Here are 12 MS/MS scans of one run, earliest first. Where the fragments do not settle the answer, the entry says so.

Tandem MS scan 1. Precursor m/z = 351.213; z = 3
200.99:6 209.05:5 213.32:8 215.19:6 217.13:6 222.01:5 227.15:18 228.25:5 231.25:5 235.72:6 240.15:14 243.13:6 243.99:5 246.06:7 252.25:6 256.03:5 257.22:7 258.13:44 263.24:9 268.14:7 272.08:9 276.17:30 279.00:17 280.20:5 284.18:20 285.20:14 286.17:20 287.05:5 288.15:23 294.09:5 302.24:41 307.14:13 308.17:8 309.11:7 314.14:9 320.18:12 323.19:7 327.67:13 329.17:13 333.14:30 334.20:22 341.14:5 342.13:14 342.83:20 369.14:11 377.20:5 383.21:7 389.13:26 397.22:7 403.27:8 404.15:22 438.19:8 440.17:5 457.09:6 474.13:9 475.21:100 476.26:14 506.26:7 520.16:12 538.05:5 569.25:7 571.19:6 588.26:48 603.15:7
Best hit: unknown

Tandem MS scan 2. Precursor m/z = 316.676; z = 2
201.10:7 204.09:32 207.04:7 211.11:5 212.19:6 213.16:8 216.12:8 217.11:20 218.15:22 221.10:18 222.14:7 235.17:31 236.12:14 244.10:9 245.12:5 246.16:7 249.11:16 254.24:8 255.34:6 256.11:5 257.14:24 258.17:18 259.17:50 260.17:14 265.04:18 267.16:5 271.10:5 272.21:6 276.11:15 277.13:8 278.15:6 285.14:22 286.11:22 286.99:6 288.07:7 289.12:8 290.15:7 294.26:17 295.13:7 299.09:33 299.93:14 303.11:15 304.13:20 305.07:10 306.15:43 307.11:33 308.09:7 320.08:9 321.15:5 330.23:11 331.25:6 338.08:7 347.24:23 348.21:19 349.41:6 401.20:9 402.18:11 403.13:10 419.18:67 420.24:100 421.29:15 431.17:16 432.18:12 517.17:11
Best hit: no confident match

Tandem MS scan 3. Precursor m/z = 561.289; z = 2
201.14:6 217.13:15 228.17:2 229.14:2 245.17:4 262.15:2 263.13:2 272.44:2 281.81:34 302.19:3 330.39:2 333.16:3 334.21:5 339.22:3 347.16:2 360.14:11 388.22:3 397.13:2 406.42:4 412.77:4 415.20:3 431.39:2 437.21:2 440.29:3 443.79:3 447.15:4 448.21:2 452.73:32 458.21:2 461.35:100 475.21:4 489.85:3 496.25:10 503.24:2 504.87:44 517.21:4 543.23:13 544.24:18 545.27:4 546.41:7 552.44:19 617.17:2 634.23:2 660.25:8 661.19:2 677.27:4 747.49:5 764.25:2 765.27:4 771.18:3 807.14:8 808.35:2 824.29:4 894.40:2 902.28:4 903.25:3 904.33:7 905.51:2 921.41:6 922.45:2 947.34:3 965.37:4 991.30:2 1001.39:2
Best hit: unassigned

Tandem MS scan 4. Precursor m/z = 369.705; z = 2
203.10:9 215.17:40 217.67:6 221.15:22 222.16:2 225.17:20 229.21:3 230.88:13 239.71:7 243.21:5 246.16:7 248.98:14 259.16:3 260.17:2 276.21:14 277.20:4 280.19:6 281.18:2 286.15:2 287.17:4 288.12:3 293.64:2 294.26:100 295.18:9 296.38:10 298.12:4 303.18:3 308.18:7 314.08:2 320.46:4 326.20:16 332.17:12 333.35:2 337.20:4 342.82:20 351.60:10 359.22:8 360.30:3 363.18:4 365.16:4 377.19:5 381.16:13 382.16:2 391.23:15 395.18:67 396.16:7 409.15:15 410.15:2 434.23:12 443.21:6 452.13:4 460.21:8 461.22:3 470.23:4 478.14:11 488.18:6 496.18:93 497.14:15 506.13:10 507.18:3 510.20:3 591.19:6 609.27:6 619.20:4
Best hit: no confident match

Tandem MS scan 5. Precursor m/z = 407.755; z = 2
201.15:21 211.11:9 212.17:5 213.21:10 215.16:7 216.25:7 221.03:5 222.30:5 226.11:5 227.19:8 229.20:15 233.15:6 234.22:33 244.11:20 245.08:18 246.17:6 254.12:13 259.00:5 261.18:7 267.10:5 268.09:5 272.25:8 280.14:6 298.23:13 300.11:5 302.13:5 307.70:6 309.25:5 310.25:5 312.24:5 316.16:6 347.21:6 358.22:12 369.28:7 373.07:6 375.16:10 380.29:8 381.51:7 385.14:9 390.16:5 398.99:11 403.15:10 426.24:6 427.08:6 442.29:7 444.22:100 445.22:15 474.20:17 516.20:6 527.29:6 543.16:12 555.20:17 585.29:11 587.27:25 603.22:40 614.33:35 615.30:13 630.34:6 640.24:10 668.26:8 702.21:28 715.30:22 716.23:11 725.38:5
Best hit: VTAVPLSK (95%)
Calculated mass: 813.4960 Da; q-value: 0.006; Protein: Uncharacterized HTH-type transcriptional regulator YulB (yulB, O05261); Species: Bacillus subtilis
Interpreted peaks: y2 (234.22) | y3 (347.21) | y4 (444.22) | y5 (543.16) | y6 (614.33) | y7 (715.30) | y7^2+ (358.22) | b2 (201.15) | b7 (668.26) | y4-H2O (426.24) | b3-H2O (254.12) | a3 (244.11) | b3 or y5^2+ (272.25) | prec-H2O^2+ (398.99) | y4 13C (445.22) | y6 13C (615.30) | y7 13C (716.23)

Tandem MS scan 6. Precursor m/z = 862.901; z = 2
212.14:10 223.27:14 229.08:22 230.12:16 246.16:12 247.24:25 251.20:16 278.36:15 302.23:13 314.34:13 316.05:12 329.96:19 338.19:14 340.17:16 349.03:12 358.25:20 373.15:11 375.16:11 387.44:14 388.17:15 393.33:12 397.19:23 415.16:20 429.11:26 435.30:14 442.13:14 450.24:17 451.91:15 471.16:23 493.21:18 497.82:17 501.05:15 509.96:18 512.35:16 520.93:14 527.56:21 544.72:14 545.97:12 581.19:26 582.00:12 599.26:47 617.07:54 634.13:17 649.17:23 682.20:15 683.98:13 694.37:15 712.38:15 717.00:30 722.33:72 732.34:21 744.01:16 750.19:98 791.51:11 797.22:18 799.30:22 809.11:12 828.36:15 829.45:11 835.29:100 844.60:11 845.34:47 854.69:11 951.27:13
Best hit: none found

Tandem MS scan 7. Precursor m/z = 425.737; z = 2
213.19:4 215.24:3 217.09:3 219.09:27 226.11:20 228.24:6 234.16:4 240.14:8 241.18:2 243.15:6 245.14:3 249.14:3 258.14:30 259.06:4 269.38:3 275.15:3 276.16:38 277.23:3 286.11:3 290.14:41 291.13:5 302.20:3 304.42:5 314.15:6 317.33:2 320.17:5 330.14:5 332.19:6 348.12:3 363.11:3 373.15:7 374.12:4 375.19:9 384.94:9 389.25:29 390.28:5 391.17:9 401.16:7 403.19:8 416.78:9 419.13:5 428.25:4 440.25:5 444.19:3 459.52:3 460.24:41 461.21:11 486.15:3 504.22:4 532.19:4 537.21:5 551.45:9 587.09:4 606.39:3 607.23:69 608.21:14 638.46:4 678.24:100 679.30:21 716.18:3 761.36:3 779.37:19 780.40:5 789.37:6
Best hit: ATAFAIEK (98%)
Calculated mass: 849.4596 Da; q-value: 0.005; Protein: Phenylalanine--tRNA ligase beta subunit (pheT, P17922); Species: Bacillus subtilis
Interpreted peaks: y2 (276.16) | y3 (389.25) | y4 (460.24) | y5 (607.23) | y6 (678.24) | y7 (779.37) | b4 (391.17) | y2-H2O (258.14) | y7-H2O (761.36) | b3-H2O (226.11) | b4-H2O (373.15) | b5-H2O (444.19) | prec-H2O^2+ (416.78) | y4 13C (461.21) | y5 13C (608.21) | y6 13C (679.30) | y7 13C (780.40)

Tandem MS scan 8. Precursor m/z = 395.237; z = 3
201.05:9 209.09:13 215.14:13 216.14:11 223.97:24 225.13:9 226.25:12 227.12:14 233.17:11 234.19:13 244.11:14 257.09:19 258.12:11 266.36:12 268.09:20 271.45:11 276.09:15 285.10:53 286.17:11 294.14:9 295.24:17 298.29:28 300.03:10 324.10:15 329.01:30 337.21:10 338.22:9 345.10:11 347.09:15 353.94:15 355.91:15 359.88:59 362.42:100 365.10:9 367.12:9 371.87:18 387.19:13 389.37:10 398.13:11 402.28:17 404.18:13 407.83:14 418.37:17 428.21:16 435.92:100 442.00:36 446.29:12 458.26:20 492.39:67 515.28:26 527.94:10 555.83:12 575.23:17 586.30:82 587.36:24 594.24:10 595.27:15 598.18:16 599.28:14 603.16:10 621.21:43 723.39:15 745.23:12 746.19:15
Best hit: EAIFHALVRK (95%)
Calculated mass: 1182.6873 Da; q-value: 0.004
Interpreted peaks: y3 (402.28) | y4 (515.28) | y5 (586.30) | y6 (723.39) | y6^2+ (362.42) | y7^2+ (435.92) | y8^2+ (492.39) | y9^2+ (527.94) | b2 (201.05) | b5 (598.18) | y2-H2O (285.10) | prec-H2O^3+ (389.37) | y5 13C (587.36)

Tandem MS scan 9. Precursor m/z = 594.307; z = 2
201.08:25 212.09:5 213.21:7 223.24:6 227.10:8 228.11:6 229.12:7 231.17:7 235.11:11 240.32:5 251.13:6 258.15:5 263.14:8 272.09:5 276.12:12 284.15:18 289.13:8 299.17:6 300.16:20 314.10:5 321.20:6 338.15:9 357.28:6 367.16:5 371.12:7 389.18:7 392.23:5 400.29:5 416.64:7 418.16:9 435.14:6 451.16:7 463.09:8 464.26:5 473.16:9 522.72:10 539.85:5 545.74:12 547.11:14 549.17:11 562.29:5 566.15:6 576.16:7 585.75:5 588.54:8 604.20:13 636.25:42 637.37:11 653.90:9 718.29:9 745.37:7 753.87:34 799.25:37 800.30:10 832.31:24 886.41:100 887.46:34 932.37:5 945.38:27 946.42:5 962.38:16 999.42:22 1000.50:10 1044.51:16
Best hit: TSISYGQLYR (95%)
Calculated mass: 1186.5982 Da; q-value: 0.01; Protein: Uncharacterized protein YhbD (yhbD, P97032); Species: Bacillus subtilis
Interpreted peaks: y2 (338.15) | y3 (451.16) | y5 (636.25) | y6 (799.25) | y6^2+ (400.29) | y7 (886.41) | y8 (999.42) | b4 (389.18) | y2-NH3 (321.20) | y4-NH3 (562.29) | b3-H2O (284.15) | b4-H2O (371.12) | b8-H2O (832.31) | y5 13C (637.37) | y6 13C (800.30) | y7 13C (887.46) | y8 13C (1000.50)

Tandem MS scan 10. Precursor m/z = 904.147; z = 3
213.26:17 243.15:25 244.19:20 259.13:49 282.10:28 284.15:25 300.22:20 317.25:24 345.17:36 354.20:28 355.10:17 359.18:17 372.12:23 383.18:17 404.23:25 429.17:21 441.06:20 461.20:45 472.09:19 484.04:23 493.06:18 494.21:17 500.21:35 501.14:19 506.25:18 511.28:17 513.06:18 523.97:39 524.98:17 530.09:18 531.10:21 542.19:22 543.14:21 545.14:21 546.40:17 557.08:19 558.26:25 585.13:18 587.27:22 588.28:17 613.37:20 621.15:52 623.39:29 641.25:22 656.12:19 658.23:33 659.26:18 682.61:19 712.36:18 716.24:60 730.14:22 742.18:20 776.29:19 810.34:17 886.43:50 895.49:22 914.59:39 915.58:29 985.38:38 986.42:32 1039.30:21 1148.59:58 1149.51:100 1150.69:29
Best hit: NETPDALLIASGSEVGLAIEAQAELAK (45%)
Interpreted peaks: y20^2+ (985.38) | b3 (345.17) | b5 (557.08) | y7-H2O or y14-H2O^2+ (712.36)

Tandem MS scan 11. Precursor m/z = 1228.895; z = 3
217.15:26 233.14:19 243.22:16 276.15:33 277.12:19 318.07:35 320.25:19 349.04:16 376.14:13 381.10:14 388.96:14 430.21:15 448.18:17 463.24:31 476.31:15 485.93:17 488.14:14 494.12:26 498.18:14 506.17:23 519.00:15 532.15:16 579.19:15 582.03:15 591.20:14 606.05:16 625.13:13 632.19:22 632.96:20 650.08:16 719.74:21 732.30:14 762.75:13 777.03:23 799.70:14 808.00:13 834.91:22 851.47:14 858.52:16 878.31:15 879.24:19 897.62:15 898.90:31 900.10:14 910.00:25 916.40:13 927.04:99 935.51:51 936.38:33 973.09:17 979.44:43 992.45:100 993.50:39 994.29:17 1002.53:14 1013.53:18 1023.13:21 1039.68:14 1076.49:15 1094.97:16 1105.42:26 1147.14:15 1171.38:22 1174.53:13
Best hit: unassigned

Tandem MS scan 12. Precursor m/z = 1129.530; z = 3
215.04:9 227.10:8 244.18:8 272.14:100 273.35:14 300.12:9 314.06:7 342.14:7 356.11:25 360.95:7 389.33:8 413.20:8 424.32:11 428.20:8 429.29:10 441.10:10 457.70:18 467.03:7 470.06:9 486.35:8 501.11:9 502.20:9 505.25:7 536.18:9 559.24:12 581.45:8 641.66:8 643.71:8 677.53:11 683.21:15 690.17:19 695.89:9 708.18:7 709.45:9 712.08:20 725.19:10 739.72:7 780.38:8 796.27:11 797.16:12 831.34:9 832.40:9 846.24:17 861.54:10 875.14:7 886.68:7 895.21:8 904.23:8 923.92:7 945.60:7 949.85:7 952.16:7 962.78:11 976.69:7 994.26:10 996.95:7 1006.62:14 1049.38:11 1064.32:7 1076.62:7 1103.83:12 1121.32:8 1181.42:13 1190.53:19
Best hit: unassigned

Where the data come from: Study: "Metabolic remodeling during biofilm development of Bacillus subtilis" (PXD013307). Biological source: Bacillus subtilis subsp. subtilis NCIB 3610 = ATCC 6051 = DSM 10. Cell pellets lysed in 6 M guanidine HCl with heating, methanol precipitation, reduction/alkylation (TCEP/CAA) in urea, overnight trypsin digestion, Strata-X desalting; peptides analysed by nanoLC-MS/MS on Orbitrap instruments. Experimental condition: strain: NCIB 3610; material: pellicle biofilm cells; time: 32 h. The enzyme used for digestion was trypsin. Peptide fragmentation: HCD. MS2 resolution: low (0.5 m/z tolerance).